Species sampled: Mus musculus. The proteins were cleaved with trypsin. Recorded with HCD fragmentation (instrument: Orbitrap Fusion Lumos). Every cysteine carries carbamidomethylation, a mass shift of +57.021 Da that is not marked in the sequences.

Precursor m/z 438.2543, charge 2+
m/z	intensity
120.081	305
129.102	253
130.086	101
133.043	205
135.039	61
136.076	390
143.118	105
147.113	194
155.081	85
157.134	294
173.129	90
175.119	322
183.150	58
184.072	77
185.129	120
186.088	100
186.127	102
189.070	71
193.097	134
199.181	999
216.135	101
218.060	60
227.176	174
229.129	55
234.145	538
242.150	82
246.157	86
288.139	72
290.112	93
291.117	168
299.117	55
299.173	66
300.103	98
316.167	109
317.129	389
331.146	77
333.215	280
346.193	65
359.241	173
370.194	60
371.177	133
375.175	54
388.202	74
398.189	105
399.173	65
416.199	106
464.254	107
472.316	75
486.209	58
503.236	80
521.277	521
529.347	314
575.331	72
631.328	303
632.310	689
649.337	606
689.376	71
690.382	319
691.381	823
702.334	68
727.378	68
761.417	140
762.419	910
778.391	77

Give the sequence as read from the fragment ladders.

The precursor ion at m/z 438.2543 carries charge 2+, so its neutral mass is 874.494 Da.

y series | from C-terminus | start H2O + H+ (19.018):
y1 147.113: +128.095 = K
y2 234.145: +87.032 = S
y3 333.215: +99.070 = V
y4 464.254: +131.039 = M
y5 521.277: +57.023 = G
y6 649.337: +128.060 = Q
y7 762.419: +113.082 = L/I
From the final y ion to the full peptide (MH+): 113.08 = L/I

The sequence assigned to this spectrum is LLQGMVSK, and its computed mass is 874.495 Da. Caveat: nothing in these steps tells L from I.

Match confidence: 99%
Explained peaks: {"147.113": "y1", "234.145": "y2", "333.215": "y3", "464.254": "y4", "521.277": "y5", "649.337": "y6", "762.419": "y7", "227.176": "b2", "129.102": "y1-H2O", "130.086": "y1-NH3", "216.135": "y2-H2O", "631.328": "y6-H2O", "632.310": "y6-NH3", "316.167": "y6-H2O²⁺", "199.181": "a2", "186.088": "internal QG", "189.070": "internal GM", "242.150": "internal LQ", "288.139": "internal GMV", "299.173": "internal LQG", "317.129": "internal QGM", "416.199": "internal QGMV"}